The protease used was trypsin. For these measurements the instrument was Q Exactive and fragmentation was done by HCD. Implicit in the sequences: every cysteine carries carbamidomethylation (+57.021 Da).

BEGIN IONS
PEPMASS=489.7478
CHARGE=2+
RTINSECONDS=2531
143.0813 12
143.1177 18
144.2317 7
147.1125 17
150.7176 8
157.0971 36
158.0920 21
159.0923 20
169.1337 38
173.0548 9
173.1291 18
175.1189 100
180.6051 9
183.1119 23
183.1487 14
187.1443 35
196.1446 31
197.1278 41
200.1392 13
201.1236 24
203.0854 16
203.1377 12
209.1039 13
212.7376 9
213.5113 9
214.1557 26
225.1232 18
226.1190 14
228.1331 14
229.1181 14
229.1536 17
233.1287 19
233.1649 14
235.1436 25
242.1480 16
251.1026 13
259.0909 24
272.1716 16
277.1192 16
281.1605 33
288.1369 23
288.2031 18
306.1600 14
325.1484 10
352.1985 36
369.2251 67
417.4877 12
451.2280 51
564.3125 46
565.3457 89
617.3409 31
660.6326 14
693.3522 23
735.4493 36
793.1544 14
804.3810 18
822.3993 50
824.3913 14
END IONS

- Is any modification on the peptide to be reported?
  The answer is no.

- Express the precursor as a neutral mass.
  977.481 Da = 2 × (m/z − 1.00728).

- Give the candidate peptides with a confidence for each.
  GVEEIFER - 0.99

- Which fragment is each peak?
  [(157.0971, "b2"), (158.0920, "y1-NH3"), (175.1189, "y1"), (451.2280, "y3"), (564.3125, "y4"), (693.3522, "y5"), (804.3810, "b7"), (822.3993, "y6")]

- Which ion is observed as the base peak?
  At m/z 175.1189: y1, corresponding to the last residue (R), charge 1+.

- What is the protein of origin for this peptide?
  GTP-binding protein rhoC (MMYC01_201966, A0A175WEQ7), residues 229 to 236.

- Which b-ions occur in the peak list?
  b2 and b7.

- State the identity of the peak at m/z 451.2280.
  It is y3 at m/z 451.2280: the last 3 residues (FER), charge 1+.